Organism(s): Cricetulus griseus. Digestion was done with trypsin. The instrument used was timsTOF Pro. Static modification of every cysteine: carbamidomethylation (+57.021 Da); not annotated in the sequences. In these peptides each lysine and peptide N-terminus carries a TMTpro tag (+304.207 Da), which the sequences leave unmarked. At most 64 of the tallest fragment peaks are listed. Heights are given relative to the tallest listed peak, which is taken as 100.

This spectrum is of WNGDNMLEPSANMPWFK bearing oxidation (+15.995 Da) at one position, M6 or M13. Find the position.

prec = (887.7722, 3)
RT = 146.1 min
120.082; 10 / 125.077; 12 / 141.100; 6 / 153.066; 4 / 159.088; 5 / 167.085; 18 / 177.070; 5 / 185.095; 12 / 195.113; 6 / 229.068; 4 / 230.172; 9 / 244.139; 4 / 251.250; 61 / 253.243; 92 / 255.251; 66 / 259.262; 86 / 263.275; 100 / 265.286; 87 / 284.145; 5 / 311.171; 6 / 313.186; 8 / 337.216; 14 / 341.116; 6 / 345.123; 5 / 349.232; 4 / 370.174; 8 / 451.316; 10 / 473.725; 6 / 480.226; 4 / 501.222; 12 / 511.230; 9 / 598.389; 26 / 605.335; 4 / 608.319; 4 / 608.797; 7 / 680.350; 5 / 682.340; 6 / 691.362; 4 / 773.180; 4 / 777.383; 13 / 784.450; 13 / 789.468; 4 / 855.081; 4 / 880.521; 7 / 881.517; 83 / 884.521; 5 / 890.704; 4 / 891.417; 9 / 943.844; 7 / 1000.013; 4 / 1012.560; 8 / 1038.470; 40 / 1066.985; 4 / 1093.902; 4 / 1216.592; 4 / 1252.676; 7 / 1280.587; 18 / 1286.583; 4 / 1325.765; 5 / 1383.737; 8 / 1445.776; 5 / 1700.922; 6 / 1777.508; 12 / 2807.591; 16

M6 accounts for y5 at 1012.560, b6 at 1038.470 and b8 at 1280.587, which M13 cannot do. The site is M6, and the peptide is written WNGDNM(+15.99)LEPSANMPWFK.

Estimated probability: 99%
Assigned peaks:
451.316 y1
598.389 y2
881.517 y4
1012.560 y5
691.362 y9^2+
605.335 b2
777.383 b4
891.417 b5
1038.470 b6
1280.587 b8
1216.592 b8-CH4SO
370.174 int PSAN
120.082 imm F